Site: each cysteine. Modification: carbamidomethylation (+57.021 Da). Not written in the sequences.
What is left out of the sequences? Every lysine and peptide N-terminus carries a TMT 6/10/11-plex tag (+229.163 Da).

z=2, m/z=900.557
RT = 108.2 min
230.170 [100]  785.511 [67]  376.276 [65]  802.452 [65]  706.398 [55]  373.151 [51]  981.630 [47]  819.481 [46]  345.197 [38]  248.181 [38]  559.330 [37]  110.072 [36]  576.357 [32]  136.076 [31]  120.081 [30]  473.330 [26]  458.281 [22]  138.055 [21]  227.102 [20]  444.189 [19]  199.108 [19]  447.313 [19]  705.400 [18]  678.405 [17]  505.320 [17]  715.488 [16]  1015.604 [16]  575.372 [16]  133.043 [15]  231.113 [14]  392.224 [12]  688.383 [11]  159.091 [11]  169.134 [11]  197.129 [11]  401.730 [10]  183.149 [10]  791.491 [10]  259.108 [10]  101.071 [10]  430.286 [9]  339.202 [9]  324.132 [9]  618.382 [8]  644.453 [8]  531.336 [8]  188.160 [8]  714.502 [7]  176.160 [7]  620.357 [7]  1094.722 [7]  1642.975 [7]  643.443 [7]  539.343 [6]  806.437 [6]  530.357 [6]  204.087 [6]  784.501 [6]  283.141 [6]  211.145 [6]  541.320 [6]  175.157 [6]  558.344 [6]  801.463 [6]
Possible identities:
1. DLTFLPVPIQAK, 0.99
Chemical formula: C80[13C]8H144N16[15N]2O21
Calculated mass: 1799.0963 Da
Cleavages seen: 9 of 11
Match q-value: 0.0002
Neutral mass: 1799.099 Da
What each peak is:
230.170 [100][tag ion]  785.511 [67][y5]  376.276 [65][y1]  802.452 [65][?]  706.398 [55][b4]  373.151 [51][?]  981.630 [47][y7]  819.481 [46][b5]  345.197 [38][b1]  248.181 [38][?]  559.330 [37][b3]  110.072 [36][?]  576.357 [32][?]  136.076 [31][?]  120.081 [30][immonium F]  473.330 [26][?]  458.281 [22][b2]  138.055 [21][?]  227.102 [20][?]  444.189 [19][?]  199.108 [19][?]  447.313 [19][y2]  705.400 [18][?]  678.405 [17][a4]  505.320 [17][?]  715.488 [16][?]  1015.604 [16][b7]  575.372 [16][y3]  133.043 [15][?]  231.113 [14][?]  392.224 [12][?]  688.383 [11][b4-18]  159.091 [11][?]  169.134 [11][int. PV-28]  197.129 [11][int. PV]  401.730 [10][?]  183.149 [10][int. LP-28]  791.491 [10][a5]  259.108 [10][?]  101.071 [10][immonium Q]  430.286 [9][a2]  339.202 [9][int. PIQ]  324.132 [9][?]  618.382 [8][?]  644.453 [8][?]  531.336 [8][a3]  188.160 [8][?]  714.502 [7][?]  176.160 [7][?]  620.357 [7][?]  1094.722 [7][y8]  1642.975 [7][?]  643.443 [7][?]  539.343 [6][y8-17^2]  806.437 [6][?]  530.357 [6][?]  204.087 [6][?]  784.501 [6][?]  283.141 [6][?]  211.145 [6][int. LP]  541.320 [6][b3-18]  175.157 [6][?]  558.344 [6][y3-17]  801.463 [6][?]

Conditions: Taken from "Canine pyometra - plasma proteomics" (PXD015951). Organism of origin: Canis lupus familiaris. The sample: material: blood plasma. Protease: trypsin. Spectra were acquired on Q Exactive Plus.